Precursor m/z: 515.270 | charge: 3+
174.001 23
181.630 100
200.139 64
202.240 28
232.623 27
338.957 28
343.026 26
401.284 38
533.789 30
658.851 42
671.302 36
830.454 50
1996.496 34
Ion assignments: y3 (401.284), y7 (830.454), y9^2 (533.789), y11^2 (658.851), a2 (200.139)
Best match: NISYHVGDWALLR
Estimated confidence: 85%
Formula: C71H106N20O19 | Cleavages seen: 4 of 12 | From protein: Chromatin structure-remodeling complex subunit RSC2 (RSC2, Q06488) | Position in protein: 407-419 | Organism: Saccharomyces cerevisiae | Neutral mass: 1542.788 Da | Order not fixed by the main ion series: N1-I2, S3-Y4, H5-V6, G7-A10, L11-R13

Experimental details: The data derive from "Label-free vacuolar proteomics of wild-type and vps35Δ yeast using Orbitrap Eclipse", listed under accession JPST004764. The sample originates from Saccharomyces cerevisiae. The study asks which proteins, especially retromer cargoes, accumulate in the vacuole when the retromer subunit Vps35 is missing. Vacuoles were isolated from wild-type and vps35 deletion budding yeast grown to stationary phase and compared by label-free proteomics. Sample details: strain: BY4741; material: isolated vacuoles; genotype: vps35 deletion; time: stationary phase. Proteolysis was carried out with trypsin. Fragmentation: HCD; instrument: Orbitrap Eclipse.